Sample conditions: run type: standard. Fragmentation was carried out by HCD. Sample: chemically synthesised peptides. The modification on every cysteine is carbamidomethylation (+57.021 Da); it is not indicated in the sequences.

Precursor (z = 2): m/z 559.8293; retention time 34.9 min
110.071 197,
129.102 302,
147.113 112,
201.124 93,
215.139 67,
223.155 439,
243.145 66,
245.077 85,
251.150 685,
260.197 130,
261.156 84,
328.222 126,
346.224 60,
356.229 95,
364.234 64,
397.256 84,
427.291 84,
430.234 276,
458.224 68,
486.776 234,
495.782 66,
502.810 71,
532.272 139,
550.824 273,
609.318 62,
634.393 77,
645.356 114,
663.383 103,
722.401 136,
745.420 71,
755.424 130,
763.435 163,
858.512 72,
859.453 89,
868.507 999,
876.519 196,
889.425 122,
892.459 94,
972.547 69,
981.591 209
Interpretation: HILNMLHLK
Est. probability: 99%
Next best: nothing close
Mass error: +0.9 ppm
Share of listed intensity explained: 69%
Measured neutral mass: 1117.644 Da
Order not fixed by the main ion series: N4-M5
Peak assignments: 147.113 = y1; 260.197 = y2; 397.256 = y3; 755.424 = y6; 868.507 = y7; 981.591 = y8; 251.150 = b2; 364.234 = b3; 609.318 = b5; 722.401 = b6; 859.453 = b7; 430.234 = b7++; 972.547 = b8; 486.776 = b8++; 129.102 = y1-H2O; 346.224 = b3-H2O; 223.155 = a2; 550.824 = prec-H2O++; 110.071 = Imm-H